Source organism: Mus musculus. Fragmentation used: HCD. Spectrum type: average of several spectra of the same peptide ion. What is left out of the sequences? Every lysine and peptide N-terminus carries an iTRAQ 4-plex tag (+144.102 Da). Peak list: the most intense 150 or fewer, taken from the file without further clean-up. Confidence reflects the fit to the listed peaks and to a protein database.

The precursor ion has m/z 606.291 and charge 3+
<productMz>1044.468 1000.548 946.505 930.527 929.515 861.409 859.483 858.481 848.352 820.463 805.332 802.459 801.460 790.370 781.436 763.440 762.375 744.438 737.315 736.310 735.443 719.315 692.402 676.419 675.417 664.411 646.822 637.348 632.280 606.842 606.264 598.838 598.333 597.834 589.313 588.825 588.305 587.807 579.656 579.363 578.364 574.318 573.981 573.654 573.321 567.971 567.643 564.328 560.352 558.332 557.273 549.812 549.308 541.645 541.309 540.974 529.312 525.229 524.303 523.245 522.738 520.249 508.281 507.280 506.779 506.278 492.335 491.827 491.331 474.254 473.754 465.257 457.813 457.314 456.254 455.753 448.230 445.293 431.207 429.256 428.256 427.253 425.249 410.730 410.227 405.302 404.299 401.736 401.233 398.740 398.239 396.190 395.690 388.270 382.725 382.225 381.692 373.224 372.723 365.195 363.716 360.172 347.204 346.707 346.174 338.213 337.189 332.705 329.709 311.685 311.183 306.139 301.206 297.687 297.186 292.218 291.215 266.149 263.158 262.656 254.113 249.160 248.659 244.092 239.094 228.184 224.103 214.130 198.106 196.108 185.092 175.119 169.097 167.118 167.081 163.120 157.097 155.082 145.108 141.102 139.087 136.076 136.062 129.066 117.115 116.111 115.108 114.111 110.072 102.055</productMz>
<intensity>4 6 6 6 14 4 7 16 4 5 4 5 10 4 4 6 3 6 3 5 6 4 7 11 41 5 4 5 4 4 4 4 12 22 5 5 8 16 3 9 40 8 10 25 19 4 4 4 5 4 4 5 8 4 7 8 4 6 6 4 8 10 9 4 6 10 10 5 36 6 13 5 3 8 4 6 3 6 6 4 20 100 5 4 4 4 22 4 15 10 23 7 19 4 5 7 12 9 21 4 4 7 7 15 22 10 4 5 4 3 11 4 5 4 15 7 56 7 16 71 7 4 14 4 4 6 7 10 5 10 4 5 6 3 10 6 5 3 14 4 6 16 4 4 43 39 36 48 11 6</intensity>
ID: RGS(ph)PPAAGGS(ph)PSSLK
Confidence in the match: near certain
Could also be: none in contention
Backbone bonds with an ion: 10 of 14
Protein: Krueppel-like factor 3 (Klf3, Q60980)
Location: 69-83
Peak annotations: y1 (291.215), y2 (404.299), y3 (491.331), y4 (578.364), y5 (675.417), y5^2 (338.213), y12^2 (646.822), b1 (301.206), b3 (525.229), b5^2 (360.172), b6 (790.370), b6^2 (395.690), b7 (861.409), b7^2 (431.207), y4-18 (560.352), y6-98 (744.438), y6-98^2 (372.723), y7-98 (801.460), y7-98^2 (401.233), y8-98 (858.481), y9-98 (929.515), y9-98^2 (465.257), y10-98 (1000.548), y11-98^2 (549.308), y12-98^2 (597.834), b3-98 (427.253), b3-98^2 (214.130), b3-18^2 (254.113), b4-98 (524.303), b4-98^2 (262.656), b5-98^2 (311.183), b6-98 (692.402), b6-98^2 (346.707), b7-98 (763.440), b7-98^2 (382.225), b8-98 (820.463), b10-98 (1044.468), b10-98^2 (522.738), a6 (762.375), internal AG (129.066), internal PA-28 (141.102), internal PS-28 (157.097), internal PS-18 (167.081), internal PA (169.097), internal PS (185.092), internal PPA (266.149), internal PPAA (337.189), intact tag (145.108), tag reporter (114.111), tag reporter (115.108), tag reporter (116.111), tag reporter (117.115), b4-98^2 13C (263.158), y1 13C (292.218), b5-98^2 13C (311.685), b6-98^2 13C (347.204), y6-98^2 13C (373.224), b7-98^2 13C (382.725), b6^2 13C (396.190), y7-98^2 13C (401.736), y2 13C (405.302), b3-98 13C (428.256), b3-98 13C2 (429.256), y3 13C (492.335), b10-98^2 13C (523.245), y11-98^2 13C (549.812), y4 13C (579.363), y12-98^2 13C (598.333), y12-98^2 13C2 (598.838), y5 13C (676.419), y7-98 13C (802.459), y8-98 13C (859.483), y9-98 13C (930.527)